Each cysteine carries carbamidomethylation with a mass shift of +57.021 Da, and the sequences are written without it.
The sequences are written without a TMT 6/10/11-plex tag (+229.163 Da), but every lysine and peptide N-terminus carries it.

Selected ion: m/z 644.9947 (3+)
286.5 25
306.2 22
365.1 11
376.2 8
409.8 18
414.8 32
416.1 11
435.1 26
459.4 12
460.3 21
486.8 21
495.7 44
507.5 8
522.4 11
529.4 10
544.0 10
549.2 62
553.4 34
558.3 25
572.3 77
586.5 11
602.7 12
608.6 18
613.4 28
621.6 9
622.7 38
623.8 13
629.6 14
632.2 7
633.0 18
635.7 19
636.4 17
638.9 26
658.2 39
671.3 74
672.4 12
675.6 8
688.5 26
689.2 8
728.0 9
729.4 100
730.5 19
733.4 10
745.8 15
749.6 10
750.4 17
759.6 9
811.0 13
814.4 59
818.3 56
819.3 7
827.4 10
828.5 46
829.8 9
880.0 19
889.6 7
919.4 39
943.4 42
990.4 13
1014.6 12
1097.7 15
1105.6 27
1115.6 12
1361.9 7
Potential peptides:
- ADLEAVDATFVHEMR	99%
Mods: only the fixed ones | Chemical formula: C81[13C]4H134N21[15N]O27S | Calculated monoisotopic mass: 1931.9614 Da | Precursor error: +0.4 ppm | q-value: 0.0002 | Protein's organism: Paratrimastix pyriformis | Precursor neutral mass: 1931.962 Da
Interpreted peaks: 306.2 is y2; 409.8 is y6(2+); 414.8 is b6(2+); 416.1 is b2; 435.1 is y3; 460.3 is y7(2+); 495.7 is y8(2+); 507.5 is b8(2+); 529.4 is b3; 549.2 is b9-18(2+); 553.4 is y9(2+); 558.3 is b9(2+); 572.3 is y4; 602.7 is y10(2+); 622.7 is b10-18(2+); 632.2 is b10(2+); 658.2 is b4; 671.3 is y5; 672.4 is y5 M+1; 729.4 is b5; 730.5 is b5 M+1; 759.6 is y13(2+); 814.4 is b13(2+); 818.3 is y6; 819.3 is y6 M+1; 828.5 is b6; 880.0 is b14(2+); 919.4 is y7; 943.4 is b7; 990.4 is y8; 1014.6 is b8; 1105.6 is y9; 1115.6 is b9; 1361.9 is b11

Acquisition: Material from Paratrimastix pyriformis was analysed. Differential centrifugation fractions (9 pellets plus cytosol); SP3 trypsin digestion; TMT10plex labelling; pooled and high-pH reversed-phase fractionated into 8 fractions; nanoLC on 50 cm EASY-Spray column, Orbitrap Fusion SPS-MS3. The sample: material: cells; tmt channels: differential centrifugation subcellular fractions (LOPIT). For digestion, trypsin was used. MS/MS on Orbitrap Fusion, fragmentation by CID. Fragment masses are of low resolution, good to about 0.5 m/z.